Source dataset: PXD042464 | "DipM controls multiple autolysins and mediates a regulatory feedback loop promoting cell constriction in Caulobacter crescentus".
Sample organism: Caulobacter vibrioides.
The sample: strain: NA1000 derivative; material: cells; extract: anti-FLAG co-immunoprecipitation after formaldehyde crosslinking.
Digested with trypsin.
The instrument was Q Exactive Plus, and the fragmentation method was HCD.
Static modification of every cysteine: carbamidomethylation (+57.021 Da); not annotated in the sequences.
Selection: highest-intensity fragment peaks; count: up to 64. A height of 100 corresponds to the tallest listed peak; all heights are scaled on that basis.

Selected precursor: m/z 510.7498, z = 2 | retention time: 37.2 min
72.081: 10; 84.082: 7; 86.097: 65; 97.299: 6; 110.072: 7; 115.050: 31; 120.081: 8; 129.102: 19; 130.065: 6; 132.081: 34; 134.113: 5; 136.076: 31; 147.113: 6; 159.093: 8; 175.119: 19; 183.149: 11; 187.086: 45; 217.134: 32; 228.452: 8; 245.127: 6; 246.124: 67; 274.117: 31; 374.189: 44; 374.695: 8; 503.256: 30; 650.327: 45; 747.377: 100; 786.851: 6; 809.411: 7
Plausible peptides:
- SWPFEQAR, probability 99%
PTMs: none | Formula: C47H65N13O13 | Precursor mass error: +2.5 ppm | Cleavages seen: 4 of 7 | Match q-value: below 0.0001 | From protein: Lysine--tRNA ligase (lysS, B8GXH3) | Protein positions: 14-21 | Taxon: Caulobacter vibrioides | Observed mass: 1019.485 Da
Matched peaks: {"y6": 747.377, "a2": 246.124, "y5": 650.327, "y6++": 374.189, "int. PF-CO": 217.134, "b2": 274.117, "y4": 503.256, "y1": 175.119, "imm W": 159.093, "imm F": 120.081, "int. PF": 245.127}